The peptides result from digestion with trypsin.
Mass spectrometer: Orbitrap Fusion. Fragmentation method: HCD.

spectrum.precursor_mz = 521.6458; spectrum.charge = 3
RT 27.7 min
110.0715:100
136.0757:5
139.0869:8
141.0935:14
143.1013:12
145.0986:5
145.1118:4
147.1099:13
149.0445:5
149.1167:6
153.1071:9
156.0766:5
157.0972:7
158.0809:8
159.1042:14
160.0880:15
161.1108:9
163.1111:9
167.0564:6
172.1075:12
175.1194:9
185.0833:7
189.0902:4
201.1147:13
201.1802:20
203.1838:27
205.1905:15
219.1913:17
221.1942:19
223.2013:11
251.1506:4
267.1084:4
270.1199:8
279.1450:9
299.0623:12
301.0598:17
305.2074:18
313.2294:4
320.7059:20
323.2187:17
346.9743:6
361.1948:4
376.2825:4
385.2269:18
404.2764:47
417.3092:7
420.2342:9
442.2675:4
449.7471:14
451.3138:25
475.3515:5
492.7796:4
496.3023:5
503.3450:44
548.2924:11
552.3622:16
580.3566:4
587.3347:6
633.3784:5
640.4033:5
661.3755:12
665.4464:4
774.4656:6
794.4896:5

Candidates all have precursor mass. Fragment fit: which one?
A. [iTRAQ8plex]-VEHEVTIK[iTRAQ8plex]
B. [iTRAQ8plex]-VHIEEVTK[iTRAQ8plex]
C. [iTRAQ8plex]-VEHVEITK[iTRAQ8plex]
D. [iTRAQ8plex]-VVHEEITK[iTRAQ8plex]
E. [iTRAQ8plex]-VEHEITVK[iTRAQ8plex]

D - [iTRAQ8plex]-VVHEEITK[iTRAQ8plex]. b and y ions matched to peaks: 4 for A, 3 for B, 7 for C, 10 for D and 2 for E.

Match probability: 99%
Annotated peaks:
Imm-H: 110.07
b1: 404.28
b2: 503.35
y1: 451.31
b3^2+: 320.71
b4^2+: 385.23
y2: 552.36
b5^2+: 449.75
b3: 640.40
a2: 475.35
y4: 794.49
a1: 376.28
y3: 665.45